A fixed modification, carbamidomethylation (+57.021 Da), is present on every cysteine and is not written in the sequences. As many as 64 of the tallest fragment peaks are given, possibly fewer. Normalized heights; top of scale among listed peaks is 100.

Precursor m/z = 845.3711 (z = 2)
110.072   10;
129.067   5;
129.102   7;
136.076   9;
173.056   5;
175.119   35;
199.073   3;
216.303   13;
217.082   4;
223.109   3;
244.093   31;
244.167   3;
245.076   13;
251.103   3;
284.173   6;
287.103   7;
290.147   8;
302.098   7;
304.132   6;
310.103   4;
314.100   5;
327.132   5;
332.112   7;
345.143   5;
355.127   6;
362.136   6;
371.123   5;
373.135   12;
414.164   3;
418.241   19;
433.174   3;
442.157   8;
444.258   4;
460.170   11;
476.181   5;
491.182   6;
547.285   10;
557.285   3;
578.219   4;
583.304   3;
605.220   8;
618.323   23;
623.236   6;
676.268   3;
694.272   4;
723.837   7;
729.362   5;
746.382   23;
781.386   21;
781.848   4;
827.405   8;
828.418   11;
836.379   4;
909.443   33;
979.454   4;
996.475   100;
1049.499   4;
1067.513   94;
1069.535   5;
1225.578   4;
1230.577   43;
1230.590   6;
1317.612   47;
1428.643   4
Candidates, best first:
  AGDESYASYQAEKDR, 0.99
Modifications: none | Molecular formula: C70H104N20O29 | Theoretical neutral mass: 1688.7278 Da | Precursor mass error: -0.1 ppm | Backbone bonds with an ion: 13 of 14 | Protein match: Alanine aminotransferase 2 (LOC100825019, I1I3L2) | Protein positions: 351-365 | Species: Brachypodium distachyon | Residues whose order the peaks leave open: A1-G2
Annotation: 129.07 [b2+], 136.08 [imm. Y], 173.06 [GD internal], 175.12 [y1+], 199.07 [ES-H2O internal], 217.08 [ES internal], 223.11 [SY-CO internal], 244.09 [b3+], 245.08 [DE internal], 251.10 [SY internal], 290.15 [y2+], 302.10 [GDE internal], 314.10 [DES-H2O internal], 332.11 [DES internal], 345.14 [a4+], 355.13 [b4-H2O+], 373.14 [b4+], 418.24 [y3+], 442.16 [b5-H2O+], 460.17 [b5+], 547.29 [y4+], 605.22 [b6-H2O+], 618.32 [y5+], 623.24 [b6+], 676.27 [b7-H2O+], 694.27 [b7+], 723.84 [y12++], 729.36 [y6-NH3+], 746.38 [y6+], 836.38 [p-H2O++], 909.44 [y7+], 979.45 [y8-NH3+], 996.48 [y8+], 1049.50 [y9-H2O+], 1067.51 [y9+], 1230.58 [y10+], 1317.61 [y11+], 1428.64 [y12-H2O+]

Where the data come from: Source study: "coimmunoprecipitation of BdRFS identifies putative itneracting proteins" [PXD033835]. Sample origin: Brachypodium distachyon. Experimental condition: material: leaf; health: healthy; extract: co-immunoprecipitation eluate, in-gel trypsin digest. Enzyme: trypsin. Source instrument: Q Exactive HF. The peak lists were processed by MaxQuant, which moves fragments of known charge to their 1+ m/z.